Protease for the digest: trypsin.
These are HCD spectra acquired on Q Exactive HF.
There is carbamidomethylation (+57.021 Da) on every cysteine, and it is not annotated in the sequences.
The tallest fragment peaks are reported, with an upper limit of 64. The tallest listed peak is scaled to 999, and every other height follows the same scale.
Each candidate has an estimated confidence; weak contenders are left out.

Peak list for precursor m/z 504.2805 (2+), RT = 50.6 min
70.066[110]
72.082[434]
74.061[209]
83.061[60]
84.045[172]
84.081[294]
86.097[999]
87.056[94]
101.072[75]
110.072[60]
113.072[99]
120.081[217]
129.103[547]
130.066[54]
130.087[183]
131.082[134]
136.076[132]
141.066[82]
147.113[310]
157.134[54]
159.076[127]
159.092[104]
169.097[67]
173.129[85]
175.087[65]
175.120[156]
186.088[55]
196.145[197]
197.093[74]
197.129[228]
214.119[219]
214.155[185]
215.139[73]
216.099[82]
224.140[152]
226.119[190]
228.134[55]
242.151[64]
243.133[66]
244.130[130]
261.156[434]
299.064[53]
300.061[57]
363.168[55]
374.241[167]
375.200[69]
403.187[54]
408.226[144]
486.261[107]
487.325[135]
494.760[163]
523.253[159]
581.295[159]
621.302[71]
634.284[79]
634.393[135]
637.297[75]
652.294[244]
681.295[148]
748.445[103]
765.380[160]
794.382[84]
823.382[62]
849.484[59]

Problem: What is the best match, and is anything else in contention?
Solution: ASTNFLINK
Conf.: high, 99%

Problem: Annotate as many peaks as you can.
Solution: 147.11 y1 +K, 261.16 y2 +N, 374.24 y3 +I, 487.33 y4 +L, 634.39 y5 +F, 849.48 y7 +TN, 159.08 b2 +AS, 129.10 y1-H2O, 130.09 y1-NH3, 244.13 y2-NH3, 141.07 b2-H2O, 131.08 a2, 363.17 int TNF, 74.06 imm. T, 84.08 imm. K-NH3, 86.10 imm. L/I, 87.06 imm. N, 120.08 imm. F

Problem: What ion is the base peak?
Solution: At m/z 86.097 the ion is imm. L/I, which denotes the immonium ion of leucine or isoleucine.

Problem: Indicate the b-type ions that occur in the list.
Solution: b2.